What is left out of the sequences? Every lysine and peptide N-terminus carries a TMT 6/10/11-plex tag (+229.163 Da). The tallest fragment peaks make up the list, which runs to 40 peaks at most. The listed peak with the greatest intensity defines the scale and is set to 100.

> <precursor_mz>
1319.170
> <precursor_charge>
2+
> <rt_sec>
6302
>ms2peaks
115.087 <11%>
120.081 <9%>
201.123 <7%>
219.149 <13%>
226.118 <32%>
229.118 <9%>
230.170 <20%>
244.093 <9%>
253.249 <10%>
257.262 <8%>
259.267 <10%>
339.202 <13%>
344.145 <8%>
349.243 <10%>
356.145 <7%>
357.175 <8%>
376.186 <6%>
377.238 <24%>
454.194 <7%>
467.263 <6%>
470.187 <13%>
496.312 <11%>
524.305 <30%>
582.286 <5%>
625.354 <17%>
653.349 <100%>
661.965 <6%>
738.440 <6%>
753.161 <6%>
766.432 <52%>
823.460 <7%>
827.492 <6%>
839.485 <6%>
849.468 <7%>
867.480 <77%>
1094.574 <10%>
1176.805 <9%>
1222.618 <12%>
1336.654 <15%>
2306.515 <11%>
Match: FFEITPEENPQLQDLDIFVN (fairly confident, 90%)
Chemical formula: C119[13C]4H182N25[15N]O38
Calculated mass: 2636.3213 Da
Backbone bonds with an ion: 7 of 19
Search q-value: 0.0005
From protein: Cupin type-1 domain-containing protein (KIW84_056125, A0A9D5AGJ1)
Residues: 270-289
Residues whose order the peaks leave open: P6-E8, P10-N20
Fragment ions: b1+ at 377.238 | b2+ at 524.305 | b3+ at 653.349 | b4+ at 766.432 | b5+ at 867.480 | b8+ at 1222.618 | b9+ at 1336.654 | b5-H2O+ at 849.468 | a1+ at 349.243 | a2+ at 496.312 | a3+ at 625.354 | a4+ at 738.440 | a5+ at 839.485 | int. DL-CO at 201.123 | int. PQ at 226.118 | int. DL at 229.118 | int. EN at 244.093 | int. PQL at 339.202 | int. DLD at 344.145 | int. PEE at 356.145 | int. LQD at 357.175 | int. DIF at 376.186 | int. PQLQ at 467.263 | int. PEEN at 470.187 | int. PQLQD at 582.286 | Imm-F at 120.081 | cleaved tag at 230.170

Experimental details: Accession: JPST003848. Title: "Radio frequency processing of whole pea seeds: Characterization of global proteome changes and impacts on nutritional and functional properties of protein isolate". Organism(s): Lathyrus oleraceus subsp. oleraceus. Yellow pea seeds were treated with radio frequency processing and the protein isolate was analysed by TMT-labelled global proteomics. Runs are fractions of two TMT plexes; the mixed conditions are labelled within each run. Experimental condition: material: seed protein isolate. The enzyme used for digestion was trypsin. Acquired on Q Exactive.